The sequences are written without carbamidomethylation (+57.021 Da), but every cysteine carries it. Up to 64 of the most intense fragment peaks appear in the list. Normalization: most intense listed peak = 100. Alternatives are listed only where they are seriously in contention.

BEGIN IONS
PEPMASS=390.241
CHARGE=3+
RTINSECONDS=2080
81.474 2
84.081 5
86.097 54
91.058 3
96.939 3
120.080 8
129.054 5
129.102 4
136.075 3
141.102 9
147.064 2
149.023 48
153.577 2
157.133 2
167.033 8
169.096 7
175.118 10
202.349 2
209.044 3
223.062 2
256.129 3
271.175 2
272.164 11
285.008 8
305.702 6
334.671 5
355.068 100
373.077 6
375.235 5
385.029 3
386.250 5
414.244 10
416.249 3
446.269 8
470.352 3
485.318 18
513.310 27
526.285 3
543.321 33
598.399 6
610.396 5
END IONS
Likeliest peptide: RGTVVIPASLR - firm, 99%
Modifications: none; Monoisotopic mass: 1167.7088 Da; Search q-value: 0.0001; Protein match: SpoVT-AbrB domain-containing protein (NITMOv2_3142, A0A0K2GF10); Organism: Nitrospira moscoviensis; Measured neutral mass: 1167.701 Da; Order not shown by the fragments: R1-V4, S9-L10
Peak assignments: 86.097: imm. L/I, 175.118: y1, 256.129: internal PAS, 271.175: y2-NH3, 272.164: y5^2, 375.235: y3, 386.250: a4, 414.244: b4, 446.269: y4, 485.318: a5, 513.310: b5, 543.321: y5

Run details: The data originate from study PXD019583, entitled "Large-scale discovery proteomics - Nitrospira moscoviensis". Sample: Nitrospira moscoviensis. Sample conditions: run type: fraction series; strain: M-1; genome: NZ_CP011801.1; material: cells; medium: NOB mineral salts medium with nitrite; setting: membrane bioreactor, steady state; extract: soluble protein fraction, high pH reversed-phase fractionated; fraction: high pH fraction 7. Protease used: trypsin. The spectra were recorded on Q Exactive.